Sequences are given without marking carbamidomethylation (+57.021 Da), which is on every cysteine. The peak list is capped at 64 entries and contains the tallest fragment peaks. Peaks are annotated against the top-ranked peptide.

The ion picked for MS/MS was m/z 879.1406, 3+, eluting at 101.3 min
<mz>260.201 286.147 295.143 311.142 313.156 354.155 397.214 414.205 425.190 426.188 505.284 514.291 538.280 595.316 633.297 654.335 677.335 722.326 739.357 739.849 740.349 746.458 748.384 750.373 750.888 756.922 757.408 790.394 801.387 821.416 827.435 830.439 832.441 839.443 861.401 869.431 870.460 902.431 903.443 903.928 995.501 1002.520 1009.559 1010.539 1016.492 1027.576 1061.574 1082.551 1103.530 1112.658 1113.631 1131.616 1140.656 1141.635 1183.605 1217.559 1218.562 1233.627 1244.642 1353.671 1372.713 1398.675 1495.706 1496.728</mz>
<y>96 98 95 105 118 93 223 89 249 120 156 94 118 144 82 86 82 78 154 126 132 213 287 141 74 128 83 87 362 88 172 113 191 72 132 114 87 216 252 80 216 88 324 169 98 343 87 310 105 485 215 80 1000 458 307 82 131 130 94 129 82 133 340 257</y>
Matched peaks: [(260.201, "y2"), (295.143, "internal PSQ-H2O"), (313.156, "internal PSQ"), (414.205, "internal PSQT"), (505.284, "b9-H2O++"), (514.291, "b9++"), (739.357, "y13-H2O++"), (739.849, "y13-NH3++"), (740.349, "y13-NH3++ isotope"), (748.384, "y13++"), (827.435, "b7"), (832.441, "y7"), (839.443, "y15-H2O++"), (995.501, "y8"), (1009.559, "b9-H2O"), (1010.539, "b9-NH3"), (1027.576, "b9"), (1082.551, "y9"), (1112.658, "a10"), (1140.656, "b10"), (1183.605, "y10"), (1398.675, "y12"), (1495.706, "y13")]
Hits:
  SMLRPLELSLPSQTSYSENEILK - good, 90%
PTMs: none | Theoretical neutral mass: 2634.3575 Da | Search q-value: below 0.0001 | Taxon: Homo sapiens | Precursor neutral mass: 2634.400 Da | Residues whose order the peaks leave open: S1-E7, L8-S9, S12-Q13, S17-I21, L22-K23

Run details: The sample derives from Homo sapiens. Experimental condition: strain: HK-2; material: cells; treatment: sodium oxalate. Protease: trypsin. These are HCD spectra acquired on Q Exactive.